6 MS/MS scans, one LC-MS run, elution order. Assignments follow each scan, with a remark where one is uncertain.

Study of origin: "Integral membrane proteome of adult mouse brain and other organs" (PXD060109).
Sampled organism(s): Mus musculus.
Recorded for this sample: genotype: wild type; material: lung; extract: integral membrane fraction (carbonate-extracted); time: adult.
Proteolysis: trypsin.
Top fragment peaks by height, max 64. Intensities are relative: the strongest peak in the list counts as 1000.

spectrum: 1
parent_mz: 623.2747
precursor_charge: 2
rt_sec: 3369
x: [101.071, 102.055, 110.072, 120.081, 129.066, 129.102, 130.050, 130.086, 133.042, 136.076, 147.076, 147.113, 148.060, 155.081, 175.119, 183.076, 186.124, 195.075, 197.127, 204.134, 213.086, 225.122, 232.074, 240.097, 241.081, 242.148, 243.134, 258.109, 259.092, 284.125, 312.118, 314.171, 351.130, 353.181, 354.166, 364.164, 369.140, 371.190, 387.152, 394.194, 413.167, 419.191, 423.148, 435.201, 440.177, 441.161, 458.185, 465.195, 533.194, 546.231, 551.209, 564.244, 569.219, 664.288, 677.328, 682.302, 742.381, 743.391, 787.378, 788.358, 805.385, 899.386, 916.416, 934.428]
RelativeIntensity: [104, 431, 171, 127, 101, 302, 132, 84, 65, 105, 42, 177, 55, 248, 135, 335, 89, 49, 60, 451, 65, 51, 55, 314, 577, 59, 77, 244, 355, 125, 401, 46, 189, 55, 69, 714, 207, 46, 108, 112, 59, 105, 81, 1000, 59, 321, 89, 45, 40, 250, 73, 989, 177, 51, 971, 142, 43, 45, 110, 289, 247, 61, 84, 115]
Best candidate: (pyro)-QAEEQLEAC(cam)GK [almost certain, 99%]
Modified residues: cyclisation to pyroglutamate on the N-terminus and carbamidomethylation on C9
Calculated monoisotopic mass: 1244.5343 Da
Backbone bonds with an ion: 9 of 10
Precursor neutral mass: 1244.535 Da
Annotated peaks: imm. Q at 101.071 | imm. E at 102.055 | y1-H2O+ at 129.102 | y1-NH3+ at 130.086 | imm. C(cam) at 133.042 | y1+ at 147.113 | a2+ at 155.081 | b2+ at 183.076 | y2-H2O+ at 186.124 | y2+ at 204.134 | internal-LE-H2O at 225.122 | internal-AC(cam) at 232.074 | internal-EQ-H2O at 240.097 | internal-EE-H2O at 241.081 | internal-QL at 242.148 | internal-LE at 243.134 | internal-EQ at 258.109 | internal-EE at 259.092 | a3+ at 284.125 | b3+ at 312.118 | internal-LEA at 314.171 | internal-EQL-H2O at 353.181 | y3+ at 364.164 | internal-EEQ-H2O at 369.140 | internal-EQL at 371.190 | internal-EEQ at 387.152 | y7-H2O++ at 394.194 | a4+ at 413.167 | b4-H2O+ at 423.148 | y4+ at 435.201 | b4+ at 441.161 | internal-AEEQ at 458.185 | y5-H2O+ at 546.231 | b5-H2O+ at 551.209 | y5+ at 564.244 | b5+ at 569.219 | b6-H2O+ at 664.288 | y6+ at 677.328 | b6+ at 682.302 | y7-H2O+ at 787.378 | y7-NH3+ at 788.358 | y7+ at 805.385 | y8-H2O+ at 916.416 | y8+ at 934.428

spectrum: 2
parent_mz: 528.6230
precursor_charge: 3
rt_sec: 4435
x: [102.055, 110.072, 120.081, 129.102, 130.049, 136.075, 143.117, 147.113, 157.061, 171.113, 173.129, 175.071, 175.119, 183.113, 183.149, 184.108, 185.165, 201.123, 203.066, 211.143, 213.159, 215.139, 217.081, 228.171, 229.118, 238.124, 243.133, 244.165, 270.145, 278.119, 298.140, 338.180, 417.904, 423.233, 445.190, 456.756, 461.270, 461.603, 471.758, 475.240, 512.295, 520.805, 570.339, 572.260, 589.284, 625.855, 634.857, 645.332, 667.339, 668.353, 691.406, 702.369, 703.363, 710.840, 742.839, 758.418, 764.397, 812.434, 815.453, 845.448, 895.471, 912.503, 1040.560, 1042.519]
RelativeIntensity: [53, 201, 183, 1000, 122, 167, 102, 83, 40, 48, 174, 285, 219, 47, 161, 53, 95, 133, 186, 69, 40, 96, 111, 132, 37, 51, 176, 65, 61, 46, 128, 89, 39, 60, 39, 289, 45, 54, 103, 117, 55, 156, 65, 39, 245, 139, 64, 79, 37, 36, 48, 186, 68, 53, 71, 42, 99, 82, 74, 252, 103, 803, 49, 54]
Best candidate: DSLEVKPILNHYR [almost certain, 99%]
Modified residues: none
Calculated monoisotopic mass: 1582.8467 Da
Backbone bonds with an ion: 11 of 12
Precursor neutral mass: 1582.847 Da
Annotated peaks: imm. E at 102.055 | imm. H at 110.072 | imm. Y at 136.075 | internal-SL-CO at 173.129 | a2+ at 175.071 | y1+ at 175.119 | internal-SL-H2O at 183.113 | internal-PI-CO at 183.149 | internal-SL at 201.123 | b2+ at 203.066 | internal-PI at 211.143 | internal-LE-CO at 215.139 | internal-VK at 228.171 | internal-EV at 229.118 | y3++ at 238.124 | internal-LE at 243.133 | b3-H2O+ at 298.140 | y2+ at 338.180 | b4+ at 445.190 | y7++ at 456.756 | y11+++ at 461.270 | y11+++ isotope at 461.603 | y3+ at 475.240 | y8-NH3++ at 512.295 | y8++ at 520.805 | y9++ at 570.339 | y4-NH3+ at 572.260 | y4+ at 589.284 | y10-H2O++ at 625.855 | y10++ at 634.857 | y11++ at 691.406 | y5+ at 702.369 | y6+ at 815.453 | y7-NH3+ at 895.471 | y7+ at 912.503

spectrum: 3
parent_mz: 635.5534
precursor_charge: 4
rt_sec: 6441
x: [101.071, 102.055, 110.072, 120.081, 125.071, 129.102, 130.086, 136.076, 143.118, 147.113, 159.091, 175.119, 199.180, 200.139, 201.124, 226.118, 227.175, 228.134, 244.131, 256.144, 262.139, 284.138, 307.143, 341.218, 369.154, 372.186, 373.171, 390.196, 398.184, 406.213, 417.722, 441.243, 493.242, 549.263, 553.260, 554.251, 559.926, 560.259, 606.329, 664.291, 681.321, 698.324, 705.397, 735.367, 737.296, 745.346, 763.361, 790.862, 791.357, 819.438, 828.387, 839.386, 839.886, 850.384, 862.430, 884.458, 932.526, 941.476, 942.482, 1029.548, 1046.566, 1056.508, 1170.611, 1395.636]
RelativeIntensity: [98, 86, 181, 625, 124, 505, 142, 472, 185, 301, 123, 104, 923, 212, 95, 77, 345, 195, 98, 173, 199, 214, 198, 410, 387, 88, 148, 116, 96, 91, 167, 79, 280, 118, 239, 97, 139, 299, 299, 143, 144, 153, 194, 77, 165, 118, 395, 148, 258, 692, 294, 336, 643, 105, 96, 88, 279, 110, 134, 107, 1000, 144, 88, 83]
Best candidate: VDKEFSGVPWNSHDIFQYQDK [almost certain, 99%]
Modified residues: none
Calculated monoisotopic mass: 2538.1816 Da
Backbone bonds with an ion: 11 of 20
Precursor neutral mass: 2538.184 Da
Annotated peaks: imm. Q at 101.071 | imm. E at 102.055 | imm. H at 110.072 | imm. F at 120.081 | y1-H2O+ at 129.102 | y1-NH3+ at 130.086 | imm. Y at 136.076 | y1+ at 147.113 | imm. W at 159.091 | y2-H2O+ at 244.131 | y2+ at 262.139 | y3-H2O+ at 372.186 | y3-NH3+ at 373.171 | y3+ at 390.196 | internal-PWN at 398.184 | y4+ at 553.260 | y13+++ at 559.926 | y5-NH3+ at 664.291 | y5+ at 681.321 | a7+ at 735.367 | internal-PWNSHD at 737.296 | b7-H2O+ at 745.346 | b7+ at 763.361 | y12++ at 790.862 | b14-NH3++ at 791.357 | y6+ at 828.387 | y13++ at 839.386 | y13++ isotope at 839.886 | b8+ at 862.430 | y7+ at 941.476 | y8+ at 1056.508

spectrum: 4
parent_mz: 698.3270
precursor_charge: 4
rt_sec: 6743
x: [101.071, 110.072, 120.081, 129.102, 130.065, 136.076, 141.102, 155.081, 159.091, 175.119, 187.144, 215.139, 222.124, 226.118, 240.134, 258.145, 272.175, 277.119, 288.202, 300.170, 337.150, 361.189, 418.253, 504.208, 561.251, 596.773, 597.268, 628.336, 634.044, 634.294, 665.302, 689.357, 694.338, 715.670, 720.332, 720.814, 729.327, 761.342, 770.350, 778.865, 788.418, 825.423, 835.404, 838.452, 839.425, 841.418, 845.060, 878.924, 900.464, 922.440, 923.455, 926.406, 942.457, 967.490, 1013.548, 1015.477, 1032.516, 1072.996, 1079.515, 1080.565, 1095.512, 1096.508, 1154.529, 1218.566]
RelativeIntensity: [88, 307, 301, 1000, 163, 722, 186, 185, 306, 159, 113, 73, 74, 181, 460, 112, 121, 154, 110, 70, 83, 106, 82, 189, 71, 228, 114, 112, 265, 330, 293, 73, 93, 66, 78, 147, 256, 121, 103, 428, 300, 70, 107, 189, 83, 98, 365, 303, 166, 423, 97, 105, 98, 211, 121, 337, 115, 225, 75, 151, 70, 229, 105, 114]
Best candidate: KEPGAYDWSSIVQHAC(cam)ELEGDRSR [almost certain, 99%]
Modified residues: carbamidomethylation on C16
Calculated monoisotopic mass: 2789.2827 Da
Backbone bonds with an ion: 15 of 23
Precursor neutral mass: 2789.279 Da
Annotated peaks: imm. Q at 101.071 | imm. H at 110.072 | imm. Y at 136.076 | internal-PG at 155.081 | imm. W at 159.091 | y1+ at 175.119 | internal-PGA at 226.118 | b2-H2O+ at 240.134 | b2+ at 258.145 | y3+ at 418.253 | internal-PGAYD at 504.208 | b10++ at 561.251 | y10++ at 596.773 | y22++++ at 634.044 | y22++++ isotope at 634.294 | y11++ at 665.302 | y18+++ at 715.670 | y12-H2O++ at 720.332 | y12-NH3++ at 720.814 | y12++ at 729.327 | b7+ at 761.342 | y13-NH3++ at 770.350 | y13++ at 778.865 | b15++ at 835.404 | y22+++ at 845.060 | y15++ at 878.924 | y16++ at 922.440 | y17++ at 1015.477 | y18++ at 1072.996 | y19++ at 1154.529 | y21++ at 1218.566

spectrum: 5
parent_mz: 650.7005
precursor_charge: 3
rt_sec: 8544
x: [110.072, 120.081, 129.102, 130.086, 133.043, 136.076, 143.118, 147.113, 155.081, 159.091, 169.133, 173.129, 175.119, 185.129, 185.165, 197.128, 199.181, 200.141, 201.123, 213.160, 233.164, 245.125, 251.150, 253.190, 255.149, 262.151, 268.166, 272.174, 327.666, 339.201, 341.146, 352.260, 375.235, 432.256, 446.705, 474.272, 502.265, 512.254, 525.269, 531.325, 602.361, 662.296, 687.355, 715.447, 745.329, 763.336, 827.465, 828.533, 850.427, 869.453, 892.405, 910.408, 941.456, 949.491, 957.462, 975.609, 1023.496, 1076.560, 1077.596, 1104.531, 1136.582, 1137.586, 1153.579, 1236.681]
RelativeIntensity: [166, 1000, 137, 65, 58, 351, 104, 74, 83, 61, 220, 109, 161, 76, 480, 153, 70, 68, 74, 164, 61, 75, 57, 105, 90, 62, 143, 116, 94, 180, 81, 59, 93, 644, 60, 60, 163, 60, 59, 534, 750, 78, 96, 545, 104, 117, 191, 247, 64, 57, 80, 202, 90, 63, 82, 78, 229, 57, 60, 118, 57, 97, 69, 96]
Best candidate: VIPGLAYC(cam)TFLLAVGLSR [almost certain, 99%]
Modified residues: carbamidomethylation on C8
Calculated monoisotopic mass: 1949.0808 Da
Backbone bonds with an ion: 10 of 17
Precursor neutral mass: 1949.080 Da
Annotated peaks: imm. F at 120.081 | imm. C(cam) at 133.043 | imm. Y at 136.076 | internal-PG at 155.081 | internal-LS-CO at 173.129 | y1+ at 175.119 | internal-LA at 185.129 | a2+ at 185.165 | internal-LS at 201.123 | b2+ at 213.160 | y2-NH3+ at 245.125 | y2+ at 262.151 | internal-IPG at 268.166 | internal-PGLA at 339.201 | y3+ at 375.235 | y4+ at 432.256 | internal-PGLAY at 502.265 | y5+ at 531.325 | y6+ at 602.361 | internal-PGLAYC(cam) at 662.296 | y7+ at 715.447 | y8+ at 828.533 | y11+ at 1236.681

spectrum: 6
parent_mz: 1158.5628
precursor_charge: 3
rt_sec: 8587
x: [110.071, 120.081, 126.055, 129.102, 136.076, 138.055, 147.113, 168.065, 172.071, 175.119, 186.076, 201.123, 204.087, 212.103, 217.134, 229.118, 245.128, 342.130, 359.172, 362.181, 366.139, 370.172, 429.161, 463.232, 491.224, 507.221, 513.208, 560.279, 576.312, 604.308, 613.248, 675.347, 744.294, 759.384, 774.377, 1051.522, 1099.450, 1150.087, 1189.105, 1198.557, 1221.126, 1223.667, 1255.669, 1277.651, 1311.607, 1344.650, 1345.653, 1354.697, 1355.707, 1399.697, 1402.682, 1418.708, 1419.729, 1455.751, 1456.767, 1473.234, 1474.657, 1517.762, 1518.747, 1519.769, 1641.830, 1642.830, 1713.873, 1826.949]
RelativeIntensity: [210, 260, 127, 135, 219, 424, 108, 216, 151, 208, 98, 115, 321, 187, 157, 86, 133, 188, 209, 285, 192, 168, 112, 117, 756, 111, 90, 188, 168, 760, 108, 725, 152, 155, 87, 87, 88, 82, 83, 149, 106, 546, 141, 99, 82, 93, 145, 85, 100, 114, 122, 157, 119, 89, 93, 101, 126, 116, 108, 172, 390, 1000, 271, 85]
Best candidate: GNNPFFDELFFYNVHITPSELM(ox)DEIISIR [about even, 60%]
Precursor neutral mass: 3472.667 Da
Annotated peaks: imm. H at 110.071 | imm. F at 120.081 | imm. Y at 136.076 | b2+ at 172.071 | y1+ at 175.119 | internal-NPF at 359.172 | b4-NH3+ at 366.139 | internal-PFFD at 507.221 | b5-NH3+ at 513.208 | y12+ at 1418.708 | b12-NH3+ at 1474.657 | y13+ at 1519.769 | y27-H2O++ at 1642.830